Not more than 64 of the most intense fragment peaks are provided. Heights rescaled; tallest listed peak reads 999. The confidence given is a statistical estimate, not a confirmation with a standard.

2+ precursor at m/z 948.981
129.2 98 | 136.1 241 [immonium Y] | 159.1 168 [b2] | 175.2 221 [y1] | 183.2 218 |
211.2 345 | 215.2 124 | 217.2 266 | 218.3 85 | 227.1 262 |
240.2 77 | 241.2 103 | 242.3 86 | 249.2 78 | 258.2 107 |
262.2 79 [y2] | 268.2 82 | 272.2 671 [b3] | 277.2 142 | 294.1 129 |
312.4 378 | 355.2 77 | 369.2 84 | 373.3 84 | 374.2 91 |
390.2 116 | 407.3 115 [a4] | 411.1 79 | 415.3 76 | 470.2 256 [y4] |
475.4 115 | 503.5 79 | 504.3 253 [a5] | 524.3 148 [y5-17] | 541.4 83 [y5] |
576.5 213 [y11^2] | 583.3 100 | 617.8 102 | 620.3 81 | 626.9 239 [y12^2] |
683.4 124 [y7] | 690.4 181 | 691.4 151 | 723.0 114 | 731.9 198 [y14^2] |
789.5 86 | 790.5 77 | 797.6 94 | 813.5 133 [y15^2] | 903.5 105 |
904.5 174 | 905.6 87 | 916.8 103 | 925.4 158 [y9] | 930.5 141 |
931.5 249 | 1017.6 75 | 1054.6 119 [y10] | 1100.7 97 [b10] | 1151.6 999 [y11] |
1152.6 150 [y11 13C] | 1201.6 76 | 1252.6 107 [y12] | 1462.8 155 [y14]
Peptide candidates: {"SAIYPLTPEQNAAAHASR": "99%"}
Backbone bonds with an ion: 13 of 17
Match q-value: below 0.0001
Residues whose order the peaks leave open: S1-A2, P5-L6, H15-A16

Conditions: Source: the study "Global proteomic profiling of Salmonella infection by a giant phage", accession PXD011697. Species sampled: Salmonella phage SPN3US. Recorded for this sample: material: cells; medium: M9CA medium with glucose. The proteins had been digested by trypsin. MS instrument: Orbitrap Fusion Lumos. MS2 resolution: low (0.5 m/z tolerance).